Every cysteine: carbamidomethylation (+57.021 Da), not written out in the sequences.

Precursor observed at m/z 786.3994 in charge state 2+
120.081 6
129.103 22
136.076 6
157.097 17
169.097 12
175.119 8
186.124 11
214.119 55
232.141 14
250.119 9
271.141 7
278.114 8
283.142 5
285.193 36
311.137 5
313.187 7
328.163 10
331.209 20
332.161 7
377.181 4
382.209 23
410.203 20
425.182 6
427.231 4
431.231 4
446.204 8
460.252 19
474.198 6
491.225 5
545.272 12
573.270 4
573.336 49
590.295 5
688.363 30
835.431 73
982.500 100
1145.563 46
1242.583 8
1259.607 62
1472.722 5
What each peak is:
ion	m/z
y1	175.119
y2	232.141
y3	331.209
y4	460.252
y5	573.336
y6	688.363
y7	835.431
y8	982.500
y9	1145.563
y10	1259.607
y13	1472.722
b2	157.097
b3	214.119
b4	313.187
b5	427.231
b6	590.295
y10-NH3	1242.583
b5-NH3	410.203
b6-NH3	573.270
a2	129.103
a3	186.124
a4	285.193
int(NY-CO)	250.119
int(GVN)	271.141
int(NY)	278.114
int(GGVN)	328.163
int(VNY)	377.181
int(NYF)	425.182
imm F	120.081
imm Y	136.076
Suggested sequence: VGGVNYFFDIEVGR (confident, 99%)
Modifications: none
Calculated mass: 1570.7780 Da
Mass error: +4.0 ppm
Explained intensity: 89%
Source protein: Cystatin-SA (CST2, P09228)
Organism: Homo sapiens
Measured neutral mass: 1570.784 Da
Residues whose order the peaks leave open: none

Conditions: Taxonomy: Homo sapiens. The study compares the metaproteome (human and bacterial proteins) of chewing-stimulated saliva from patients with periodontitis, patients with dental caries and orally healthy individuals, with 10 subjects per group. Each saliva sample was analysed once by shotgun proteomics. Recorded for this sample: material: stimulated saliva; extract: LysC and trypsin digest; method: nano-LC C18 reversed phase, Q Exactive HF, top12 DDA HCD. MS2 fragmentation method: HCD.